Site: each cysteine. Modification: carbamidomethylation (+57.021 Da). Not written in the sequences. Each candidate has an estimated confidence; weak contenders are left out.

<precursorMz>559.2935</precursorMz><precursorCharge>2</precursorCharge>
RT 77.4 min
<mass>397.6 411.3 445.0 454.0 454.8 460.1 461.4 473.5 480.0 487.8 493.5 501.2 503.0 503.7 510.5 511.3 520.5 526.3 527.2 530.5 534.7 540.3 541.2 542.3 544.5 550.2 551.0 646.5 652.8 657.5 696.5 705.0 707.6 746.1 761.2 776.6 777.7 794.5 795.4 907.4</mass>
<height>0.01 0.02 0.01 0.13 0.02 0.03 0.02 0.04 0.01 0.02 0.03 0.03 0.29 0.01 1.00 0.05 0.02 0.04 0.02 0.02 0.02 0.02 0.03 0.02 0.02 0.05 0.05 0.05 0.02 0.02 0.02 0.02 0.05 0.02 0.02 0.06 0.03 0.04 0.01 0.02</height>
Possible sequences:
* IPLHVFS[+79.9663]PK 0.99
Chemical formula: C51H81N12O14P
Theoretical neutral mass: 1116.5733 Da
Share of listed intensity explained: 68%
Bond coverage: 3 of 8
Stretches of unproven order: P2-L3, H4-F6, S7-K9
Peak labels:
- y8-H3PO4 2+, 454.0
- y8 2+, 503.0
- precursor-H3PO4 2+, 510.5
- y6-H3PO4, 696.5
- b6, 707.6
- b7-H3PO4, 776.6
- b7-H3PO4 13C, 777.7
- y6, 794.5
- y6 13C, 795.4

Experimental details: organism=Mus musculus. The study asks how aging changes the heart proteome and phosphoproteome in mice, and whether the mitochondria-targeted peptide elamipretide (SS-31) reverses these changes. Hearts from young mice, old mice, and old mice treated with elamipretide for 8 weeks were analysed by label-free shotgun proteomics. The sample: material: heart; extract: phosphopeptide enrichment (Fe-IMAC); method: LTQ Orbitrap Velos, CID ion trap MS/MS. The proteins were cleaved with trypsin. Spectra were acquired by CID fragmentation. Fragment masses are of low resolution, good to about 0.5 m/z.